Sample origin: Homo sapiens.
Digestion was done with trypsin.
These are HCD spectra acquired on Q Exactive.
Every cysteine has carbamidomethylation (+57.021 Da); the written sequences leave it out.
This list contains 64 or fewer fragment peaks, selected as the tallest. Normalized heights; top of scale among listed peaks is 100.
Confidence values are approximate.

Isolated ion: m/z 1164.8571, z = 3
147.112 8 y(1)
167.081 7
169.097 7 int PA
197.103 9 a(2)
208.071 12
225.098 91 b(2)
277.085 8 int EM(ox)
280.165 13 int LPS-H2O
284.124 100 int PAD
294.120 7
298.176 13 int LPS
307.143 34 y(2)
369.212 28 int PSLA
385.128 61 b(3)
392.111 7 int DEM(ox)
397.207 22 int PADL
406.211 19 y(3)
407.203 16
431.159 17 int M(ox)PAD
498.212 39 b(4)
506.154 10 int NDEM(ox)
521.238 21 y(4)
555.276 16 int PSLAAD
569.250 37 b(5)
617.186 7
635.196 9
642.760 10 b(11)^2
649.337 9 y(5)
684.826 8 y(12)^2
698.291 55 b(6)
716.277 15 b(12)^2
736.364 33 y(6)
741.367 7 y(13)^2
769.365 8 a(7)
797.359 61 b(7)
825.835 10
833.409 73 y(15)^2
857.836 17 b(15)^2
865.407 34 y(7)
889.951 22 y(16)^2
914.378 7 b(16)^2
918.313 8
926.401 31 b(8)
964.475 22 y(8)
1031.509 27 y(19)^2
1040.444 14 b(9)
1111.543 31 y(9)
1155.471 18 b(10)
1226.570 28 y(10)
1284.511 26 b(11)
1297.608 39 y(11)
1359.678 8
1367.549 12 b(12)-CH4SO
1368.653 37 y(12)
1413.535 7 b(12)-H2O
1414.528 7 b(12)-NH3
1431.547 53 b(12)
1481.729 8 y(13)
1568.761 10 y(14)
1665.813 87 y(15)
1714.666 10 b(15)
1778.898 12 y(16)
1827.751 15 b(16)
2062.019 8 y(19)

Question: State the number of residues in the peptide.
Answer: The peptide has 31 residues.

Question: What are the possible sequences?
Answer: SHCIAEVENDEM(ox)PADLPSLAADFVESKDVCK, probability 99%

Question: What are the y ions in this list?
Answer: y1, y2, y3, y4, y5, y6, y7, y8, y9, y10, y11, y12, y13, y14, y15, y16 and y19.

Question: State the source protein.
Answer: Albumin (ALB, P02768), residues 311 to 341.